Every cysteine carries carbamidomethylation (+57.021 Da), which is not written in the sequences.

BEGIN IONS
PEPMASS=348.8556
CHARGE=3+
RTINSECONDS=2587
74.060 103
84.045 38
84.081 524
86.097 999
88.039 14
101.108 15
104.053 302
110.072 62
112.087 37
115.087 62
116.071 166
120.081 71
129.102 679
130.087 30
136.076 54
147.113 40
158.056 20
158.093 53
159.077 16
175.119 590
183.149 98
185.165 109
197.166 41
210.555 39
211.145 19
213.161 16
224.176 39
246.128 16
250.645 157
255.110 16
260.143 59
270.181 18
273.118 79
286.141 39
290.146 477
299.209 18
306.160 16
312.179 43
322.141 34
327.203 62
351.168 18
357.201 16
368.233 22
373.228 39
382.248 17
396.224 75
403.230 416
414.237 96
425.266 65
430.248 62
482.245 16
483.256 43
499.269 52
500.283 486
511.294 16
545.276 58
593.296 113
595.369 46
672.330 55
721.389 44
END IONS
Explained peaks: 86.097 -> immonium L/I | 175.119 -> y1 | 84.081 -> immonium K-NH3 | 500.283 -> y4 | 290.146 -> y2 | 403.230 -> y3 | 104.053 -> immonium M | 250.645 -> y4(2+) | 183.149 -> int. PL-CO | 414.237 -> int. KIGD | 273.118 -> y2-NH3 | 430.248 -> b4 | 260.143 -> b2 | 545.276 -> b5 | 672.330 -> y6 | 158.093 -> y1-NH3 | 483.256 -> y4-NH3 | 286.141 -> int. IGD | 373.228 -> b3 | 112.087 -> immonium R-NH3 | 211.145 -> int. PL | 299.209 -> int. KIG | 101.108 -> immonium K | 88.039 -> immonium D
Best match: MKIGDPLDR
Estimated confidence: near certain, 98%
Precursor error: +1.5 ppm
Explained intensity: 67%
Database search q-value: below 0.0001
Measured neutral mass: 1043.545 Da
Order not shown by the fragments: M1-K2

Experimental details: The protease here was trypsin. Spectrometer: Q Exactive.